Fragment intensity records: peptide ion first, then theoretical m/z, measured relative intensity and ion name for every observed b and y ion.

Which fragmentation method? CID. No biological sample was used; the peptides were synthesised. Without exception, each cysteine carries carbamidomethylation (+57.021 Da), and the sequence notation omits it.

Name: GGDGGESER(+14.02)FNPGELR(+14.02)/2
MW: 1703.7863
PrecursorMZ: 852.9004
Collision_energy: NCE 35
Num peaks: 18
302.219 6 y2
508.785 6 y8²⁺
585.336 6 y5
616.823 8 y10²⁺
637.773 11 b13²⁺
681.344 5 y11²⁺
699.378 2 y6
702.295 2 b14²⁺
709.855 3 y12²⁺
738.365 100 y13²⁺
758.837 2 b15²⁺
795.879 19 y14²⁺
824.390 8 y15²⁺
846.447 2 y7
1006.422 1 b10
1120.465 4 b11
1403.582 10 b14
1516.666 2 b15

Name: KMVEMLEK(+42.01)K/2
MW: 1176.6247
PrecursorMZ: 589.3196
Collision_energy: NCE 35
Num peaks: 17
260.143 7 b2
317.218 46 y2
359.211 6 b3
446.261 10 y3
459.752 1 y7²⁺
488.254 9 b4
516.267 2 b8²⁺
525.272 2 y8²⁺
559.345 18 y4
619.294 8 b5
690.385 33 y5
732.378 11 b6
819.428 44 y6
861.421 45 b7
918.496 88 y7
1031.526 23 b8
1049.537 100 y8

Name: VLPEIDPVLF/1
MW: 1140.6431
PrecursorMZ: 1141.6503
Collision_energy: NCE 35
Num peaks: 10
439.255 2 b4
475.292 26 y4
552.339 5 b5
590.318 8 y5
667.366 12 b6
703.403 4 y6
764.419 28 b7
863.487 41 b8
929.498 100 y8
976.571 100 b9

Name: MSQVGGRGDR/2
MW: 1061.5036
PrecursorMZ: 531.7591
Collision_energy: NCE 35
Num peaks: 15
175.119 32 y1
219.080 1 b2
309.159 4 y6²⁺
347.138 15 b3
358.694 10 y7²⁺
387.190 3 b8²⁺
422.723 13 y8²⁺
444.703 4 b9²⁺
446.207 15 b4
466.239 24 y9²⁺
503.228 9 b5
560.250 5 b6
617.311 13 y6
716.351 21 b7
888.399 100 b9

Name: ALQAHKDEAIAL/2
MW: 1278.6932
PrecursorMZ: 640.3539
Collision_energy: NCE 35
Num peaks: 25
203.139 3 y2
313.187 3 b3
316.223 2 y3
380.216 1 y7²⁺
382.706 2 b7²⁺
384.224 4 b4
447.227 7 b8²⁺
482.746 15 b9²⁺
484.264 2 y9²⁺
516.303 5 y5
521.283 4 b5
539.288 96 b10²⁺
548.293 6 y10²⁺
574.807 100 b11²⁺
604.835 3 y11²⁺
631.330 31 y6
649.378 1 b6
759.425 4 y7
764.405 3 b7
893.448 9 b8
896.484 7 y8
964.485 12 b9
967.521 5 y9
1077.569 11 b10
1148.606 2 b11

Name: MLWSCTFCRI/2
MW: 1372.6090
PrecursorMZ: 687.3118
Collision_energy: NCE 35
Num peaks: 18
245.132 10 b2
288.203 10 y2
428.694 3 y6²⁺
431.211 12 b3
448.234 16 y3
518.243 12 b4
565.250 100 y8²⁺
595.302 15 y4
621.764 85 b9²⁺
678.274 29 b5
696.350 16 y5
779.321 4 b6
856.380 19 y6
926.390 5 b7
943.412 45 y7
1086.421 6 b8
1129.492 28 y8
1242.576 2 y9

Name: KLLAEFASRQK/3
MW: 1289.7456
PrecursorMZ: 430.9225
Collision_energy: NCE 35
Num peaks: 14
259.656 2 y4²⁺
295.174 3 y5²⁺
368.709 22 y6²⁺
433.230 1 y7²⁺
468.749 13 y8²⁺
508.798 2 b9²⁺
518.305 11 y4
525.291 73 y9²⁺
555.350 6 b5
572.827 4 b10²⁺
581.833 100 y10²⁺
589.342 7 y5
702.419 2 b6
736.410 3 y6

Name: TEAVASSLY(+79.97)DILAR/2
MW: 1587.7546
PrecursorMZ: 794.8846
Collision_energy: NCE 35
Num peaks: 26
231.098 6 b2
246.156 13 y2
302.135 19 b3
359.240 19 y3
401.203 16 b4
472.324 29 y4
515.752 2 y8²⁺
559.272 10 b6
587.351 16 y5
594.787 4 y10²⁺
644.321 10 y11²⁺
646.304 8 b7
679.839 28 y12²⁺
744.361 5 y13²⁺
759.388 15 b8
830.381 61 y6
943.465 33 y7
1002.418 7 b9
1030.497 65 y8
1117.529 100 y9
1188.566 90 y10
1230.529 17 b11
1287.634 13 y11
1343.613 25 b12
1358.672 5 y12
1414.650 11 b13

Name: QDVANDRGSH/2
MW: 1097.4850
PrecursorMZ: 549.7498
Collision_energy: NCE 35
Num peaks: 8
343.161 20 b3
428.207 100 y8²⁺
456.231 80 y4
472.215 40 b9²⁺
685.301 40 y6
756.338 60 y7
855.407 40 y8
943.423 60 b9

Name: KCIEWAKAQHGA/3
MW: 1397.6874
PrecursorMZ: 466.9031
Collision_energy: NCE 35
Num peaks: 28
147.076 6 y2
242.119 4 y5²⁺
284.135 7 y3
289.133 4 b2
306.167 6 y6²⁺
341.685 4 y7²⁺
359.173 2 b5²⁺
394.692 6 b6²⁺
402.217 4 b3
412.194 7 y4
434.725 46 y8²⁺
458.739 54 b7²⁺
483.231 20 y5
494.258 4 b8²⁺
499.246 6 y9²⁺
531.260 11 b4
555.788 17 y10²⁺
558.287 11 b9²⁺
611.326 17 y6
626.816 41 b10²⁺
635.803 100 y11²⁺
655.327 4 b11²⁺
682.363 7 y7
717.339 6 b5
788.376 9 b6
868.442 4 y8
987.508 2 b8
997.485 4 y9

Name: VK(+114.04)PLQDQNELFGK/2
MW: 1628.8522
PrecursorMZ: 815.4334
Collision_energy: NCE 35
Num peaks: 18
342.214 17 b2
351.203 2 y3
464.287 2 y4
552.350 2 b4
593.329 1 y5
644.830 14 y11²⁺
680.409 2 b5
707.372 2 y6
765.899 6 y12²⁺
795.436 2 b6
835.431 3 y7
923.495 1 b7
950.458 5 y8
1078.516 4 y9
1166.580 2 b9
1279.664 3 b10
1288.653 100 y11
1426.733 3 b11

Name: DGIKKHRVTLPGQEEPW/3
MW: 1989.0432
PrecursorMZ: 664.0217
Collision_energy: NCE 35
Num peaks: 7
302.150 100 y2
574.849 25 b10²⁺
715.915 19 b13²⁺
780.436 25 b14²⁺
788.915 6 y13²⁺
842.368 12 y7
844.958 6 b15²⁺

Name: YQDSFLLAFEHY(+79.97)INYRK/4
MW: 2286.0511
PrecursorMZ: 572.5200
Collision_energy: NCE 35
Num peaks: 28
292.129 9 b2
358.502 1 y7³⁺
407.156 3 b3
450.539 6 y9³⁺
466.277 1 y3
468.721 1 y6²⁺
474.219 17 y10³⁺
494.188 1 b4
511.913 11 y11³⁺
537.250 9 y7²⁺
549.608 5 y12³⁺
580.320 2 y4
598.631 8 y13³⁺
601.771 5 y8²⁺
627.641 9 y14³⁺
641.257 5 b5
665.984 100 y15³⁺
675.306 44 y9²⁺
676.320 8 b11²⁺
708.670 7 y16³⁺
710.824 40 y10²⁺
714.322 1 b16³⁺
754.341 12 b6
767.366 20 y11²⁺
823.908 15 y12²⁺
867.425 4 b7
897.442 5 y13²⁺
938.462 1 b8

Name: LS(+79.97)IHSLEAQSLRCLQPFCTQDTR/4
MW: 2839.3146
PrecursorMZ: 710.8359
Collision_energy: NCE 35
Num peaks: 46
276.167 12 y2
390.669 3 y6²⁺
391.194 4 y3
466.218 3 b8²⁺
472.573 1 b12³⁺
512.729 82 y8²⁺
519.252 5 y4
525.917 7 b13³⁺
530.247 8 b9²⁺
531.233 2 b4
563.611 9 b14³⁺
565.608 1 y13³⁺
573.763 25 b10²⁺
576.759 2 y9²⁺
594.619 2 y14³⁺
606.297 73 b15³⁺
618.265 1 b5
620.300 16 y5
630.305 3 b11²⁺
633.301 3 y10²⁺
637.305 2 y15³⁺
638.648 12 b16³⁺
687.671 5 b17³⁺
741.693 3 y18³⁺
774.697 2 b19³⁺
780.331 30 y6
788.371 12 b13²⁺
791.367 2 y12²⁺
817.383 6 b20³⁺
844.913 18 b14²⁺
847.909 2 y13²⁺
854.085 2 y21³⁺
855.726 3 b21³⁺
860.391 47 b7
889.408 2 b22³⁺
891.425 7 y14²⁺
908.942 100 b15²⁺
909.751 45 y22³⁺
927.399 5 y7
931.428 2 b8
955.454 1 y15²⁺
957.469 1 b16²⁺
1024.452 37 y8
1031.003 1 b17²⁺
1111.018 1 b18²⁺
1152.510 1 y9